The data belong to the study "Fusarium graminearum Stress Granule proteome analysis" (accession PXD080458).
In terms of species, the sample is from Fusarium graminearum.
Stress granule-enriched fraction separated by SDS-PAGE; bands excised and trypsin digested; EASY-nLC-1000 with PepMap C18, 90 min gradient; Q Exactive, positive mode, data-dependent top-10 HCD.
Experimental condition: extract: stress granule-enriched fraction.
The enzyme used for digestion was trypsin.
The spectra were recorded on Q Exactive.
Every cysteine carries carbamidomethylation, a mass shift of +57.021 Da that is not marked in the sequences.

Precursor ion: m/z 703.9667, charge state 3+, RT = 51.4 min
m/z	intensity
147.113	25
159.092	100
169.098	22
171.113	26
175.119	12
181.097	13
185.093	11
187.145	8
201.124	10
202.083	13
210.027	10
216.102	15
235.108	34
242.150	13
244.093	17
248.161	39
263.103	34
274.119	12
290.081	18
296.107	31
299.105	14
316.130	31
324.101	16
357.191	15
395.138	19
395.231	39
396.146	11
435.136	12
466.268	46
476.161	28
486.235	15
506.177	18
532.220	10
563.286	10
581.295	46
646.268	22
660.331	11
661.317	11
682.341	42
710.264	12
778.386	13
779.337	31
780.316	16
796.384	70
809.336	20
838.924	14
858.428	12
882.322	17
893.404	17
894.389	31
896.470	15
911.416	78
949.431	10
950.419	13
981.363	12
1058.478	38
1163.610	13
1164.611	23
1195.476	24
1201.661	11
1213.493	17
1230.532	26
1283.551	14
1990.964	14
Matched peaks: 159.09 is W immonium, 911.42 is y8, 796.38 is y7, 466.27 is y4, 581.30 is y5, 682.34 is y6, 248.16 is y2, 395.23 is y3, 1058.48 is y9, 263.10 is internal DF, 235.11 is internal YA, 296.11 is internal CY-CO, 316.13 is internal WE, 894.39 is y8-NH3, 476.16 is internal WEC, 1230.53 is y11, 171.11 is b2, 147.11 is y1, 646.27 is b5, 809.34 is b6, 395.14 is internal CYA, 290.08 is internal EC, 893.40 is y8-H2O, 244.09 is internal AGD, 1213.49 is y11-NH3, 324.10 is internal CY, 486.24 is b4, 357.19 is b3, 1283.55 is y12-H2O, 563.29 is y5-H2O
Putative peptide: AVWECYAGDFDNTDAFTK
Conf.: 99%
Formula: C94H128N22O32S
Monoisotopic mass: 2108.8786 Da
Backbone bonds with an ion: 15 of 17
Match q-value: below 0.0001
Protein: 5'-hydroxyaverantin dehydrogenase (FUG_LOCUS18869, A0A2H3GTN4)
Protein positions: 308-325
Protein's organism: Gibberella zeae
Observed mass: 2108.878 Da